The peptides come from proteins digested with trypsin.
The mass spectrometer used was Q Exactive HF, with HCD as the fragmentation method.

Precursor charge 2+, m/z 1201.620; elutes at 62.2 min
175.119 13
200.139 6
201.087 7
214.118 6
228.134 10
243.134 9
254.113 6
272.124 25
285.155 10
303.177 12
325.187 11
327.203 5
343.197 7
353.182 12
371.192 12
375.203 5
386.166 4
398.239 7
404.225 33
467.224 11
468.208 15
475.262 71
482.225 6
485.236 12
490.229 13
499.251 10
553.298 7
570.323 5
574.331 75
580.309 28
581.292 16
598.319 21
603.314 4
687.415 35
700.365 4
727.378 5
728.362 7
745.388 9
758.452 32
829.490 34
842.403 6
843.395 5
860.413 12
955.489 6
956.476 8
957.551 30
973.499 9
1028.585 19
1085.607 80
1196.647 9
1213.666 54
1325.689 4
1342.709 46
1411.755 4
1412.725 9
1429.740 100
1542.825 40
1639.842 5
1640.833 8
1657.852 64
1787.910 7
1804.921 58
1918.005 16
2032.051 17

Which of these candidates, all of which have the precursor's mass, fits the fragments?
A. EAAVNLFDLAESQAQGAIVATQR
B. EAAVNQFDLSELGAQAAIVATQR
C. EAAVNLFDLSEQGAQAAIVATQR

Candidate C, EAAVNLFDLSEQGAQAAIVATQR. b and y ions that find a matching peak: 21 for A, 17 for B and 27 for C.

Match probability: 0.99
Interpreted peaks:
175.119,y1
200.139,internal-NL-CO
201.087,b2
214.118,internal-VN
228.134,internal-NL
254.113,b3-H2O
272.124,b3
285.155,internal-AVN
303.177,y2
327.203,internal-VNL
343.197,a4
353.182,b4-H2O
371.192,b4
375.203,internal-NLF
386.166,internal-EQGA
398.239,internal-AVNL
404.225,y3
467.224,b5-H2O
468.208,b5-NH3
475.262,y4
485.236,b5
490.229,internal-NLFD
570.323,a6
574.331,y5
580.309,b6-H2O
581.292,b6-NH3
598.319,b6
687.415,y6
727.378,b7-H2O
728.362,b7-NH3
745.388,b7
758.452,y7
829.490,y8
842.403,b8-H2O
843.395,b8-NH3
860.413,b8
955.489,b9-H2O
956.476,b9-NH3
957.551,y9
973.499,b9
1028.585,y10
1085.607,y11
1196.647,y12-NH3
1213.666,y12
1325.689,y13-NH3
1342.709,y13
1412.725,y14-NH3
1429.740,y14
1542.825,y15
1639.842,y16-H2O
1640.833,y16-NH3
1657.852,y16
1804.921,y17
1918.005,y18
2032.051,y19